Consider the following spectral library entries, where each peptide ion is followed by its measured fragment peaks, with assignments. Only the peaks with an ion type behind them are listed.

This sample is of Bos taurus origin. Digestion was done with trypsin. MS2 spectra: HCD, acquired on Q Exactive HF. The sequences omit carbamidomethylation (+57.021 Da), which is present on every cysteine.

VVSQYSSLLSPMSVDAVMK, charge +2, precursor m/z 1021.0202
147.113	94	y1+
171.149	369	a2+
199.144	417	b2+
201.124	69	int(SL)
216.098	446	int(SQ)
268.165	70	b3-H2O+
278.153	177	y2+
286.175	74	b3+
297.156	76	int(VSQ-H2O)
315.167	90	int(VSQ)
316.130	64	int(SPM)
377.220	70	y3+
379.160	197	int(SQY)
396.224	111	b4-H2O+
414.232	112	b4+
448.256	196	y4+
466.192	75	int(SQYS)
478.227	115	int(VSQY)
530.225	185	int(PMSVD)
563.282	255	y5+
577.292	146	b5+
601.262	120	int(PMSVDA)
662.354	76	y6+
733.346	71	b7-H2O+
749.382	152	y7+
846.436	70	b8-H2O+
864.442	66	b8+
977.477	999	y9+
1064.509	897	y10+
1177.592	597	y11+
1290.670	186	y12+
1377.707	233	y13+
1464.743	411	y14+
1627.805	196	y15+
Match probability: 99%

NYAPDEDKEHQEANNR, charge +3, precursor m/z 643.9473
110.071	362	imm(H)
136.074	314	imm(Y)
175.118	520	y1+
250.118	999	a2+
261.086	223	b2-NH3+
278.113	744	b2+
349.151	306	b3+
527.899	281	y13+++
603.281	265	y5+
676.307	235	y11-H2O++
685.309	438	y11++
731.334	468	y6+
742.813	312	y12++
743.317	502	y12++ M+1
791.344	911	y13++
826.862	394	y14++
868.396	256	y7+
997.443	298	y8+
Match probability: 99%